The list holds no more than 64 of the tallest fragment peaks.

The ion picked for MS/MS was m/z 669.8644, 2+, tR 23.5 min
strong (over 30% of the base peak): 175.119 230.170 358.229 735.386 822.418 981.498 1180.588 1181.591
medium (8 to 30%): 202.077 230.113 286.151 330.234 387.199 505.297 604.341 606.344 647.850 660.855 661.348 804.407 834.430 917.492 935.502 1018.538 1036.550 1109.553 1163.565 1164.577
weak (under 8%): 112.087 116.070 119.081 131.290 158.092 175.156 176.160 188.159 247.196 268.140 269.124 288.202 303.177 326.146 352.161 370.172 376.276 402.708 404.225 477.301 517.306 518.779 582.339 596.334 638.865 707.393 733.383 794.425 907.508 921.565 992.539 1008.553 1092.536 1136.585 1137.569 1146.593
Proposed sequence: (tmt)-QFTESLTQR
Estimated probability: 50%
Not ruled out: (tmt)-QFTESITQR (50%)
Peak labels (top candidate):
175.119  y1
303.177  y2
404.225  y3
517.306  y4
604.341  y5
733.383  y6
834.430  y7
981.498  y8
358.229  b1
505.297  b2
606.344  b3
735.386  b4
822.418  b5
935.502  b6
1036.550  b7
158.092  y1-NH3
286.151  y2-NH3
387.199  y3-NH3
804.407  b5-H2O
917.492  b6-H2O
1018.538  b7-H2O
1146.593  b8-H2O
330.234  a1
477.301  a2
707.393  a4
794.425  a5
907.508  a6
1008.553  a7
660.855  prec-H2O²⁺
661.348  prec-NH3²⁺
230.113  internal TQ
112.087  R-NH3 immonium
230.170  whole tag

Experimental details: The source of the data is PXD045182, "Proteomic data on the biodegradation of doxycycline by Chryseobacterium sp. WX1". The sample analysed here came from Chryseobacterium sp. P567. Recorded for this sample: strain: WX1; material: cells; time: 24 h; medium: doxycycline degradation medium. Protease used: trypsin. Peptides were fragmented with HCD and the spectra were recorded on Orbitrap Exploris 480.